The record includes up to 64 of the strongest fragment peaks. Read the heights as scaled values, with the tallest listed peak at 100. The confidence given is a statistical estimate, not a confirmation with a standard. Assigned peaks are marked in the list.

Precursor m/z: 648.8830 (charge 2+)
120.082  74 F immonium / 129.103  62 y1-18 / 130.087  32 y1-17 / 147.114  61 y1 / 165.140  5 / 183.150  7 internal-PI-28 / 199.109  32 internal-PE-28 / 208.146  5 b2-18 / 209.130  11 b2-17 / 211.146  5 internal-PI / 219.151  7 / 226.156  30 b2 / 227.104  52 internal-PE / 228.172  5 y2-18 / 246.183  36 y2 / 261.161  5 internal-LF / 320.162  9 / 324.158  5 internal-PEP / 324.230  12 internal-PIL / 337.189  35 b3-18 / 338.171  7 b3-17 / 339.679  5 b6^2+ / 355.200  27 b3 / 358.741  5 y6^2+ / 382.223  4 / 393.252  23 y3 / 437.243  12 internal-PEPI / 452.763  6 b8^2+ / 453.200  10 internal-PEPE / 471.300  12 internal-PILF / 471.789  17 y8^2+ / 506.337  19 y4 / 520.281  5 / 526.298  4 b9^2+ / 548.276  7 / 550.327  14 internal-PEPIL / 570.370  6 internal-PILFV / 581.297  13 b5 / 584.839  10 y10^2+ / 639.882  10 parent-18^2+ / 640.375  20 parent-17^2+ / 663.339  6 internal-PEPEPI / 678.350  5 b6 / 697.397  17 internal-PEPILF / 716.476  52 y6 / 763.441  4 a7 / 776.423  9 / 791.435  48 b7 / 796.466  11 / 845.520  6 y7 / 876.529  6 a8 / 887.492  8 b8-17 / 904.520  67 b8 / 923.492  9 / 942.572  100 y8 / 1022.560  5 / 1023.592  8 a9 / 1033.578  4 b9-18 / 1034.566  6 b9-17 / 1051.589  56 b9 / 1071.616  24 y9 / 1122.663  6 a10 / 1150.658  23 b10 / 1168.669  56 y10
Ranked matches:
1. KPEPEPILFVK - firm
Chemical formula: C63H101N13O16
Calculated mass: 1295.7489 Da
Explained intensity: 94%
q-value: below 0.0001
Taxon: Trichoplusia ni
Residues the ladder does not order: none

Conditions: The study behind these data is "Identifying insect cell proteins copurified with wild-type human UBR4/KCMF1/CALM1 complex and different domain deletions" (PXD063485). Sample species: Trichoplusia ni. Sample conditions: strain: High Five cells; material: purified recombinant human UBR4/KCMF1/CALM1 complex with copurified insect proteins; extract: HisTrap affinity and size-exclusion purification. Protease for the digest: trypsin. The instrument in this experiment was Orbitrap Exploris 480; ions were fragmented by HCD.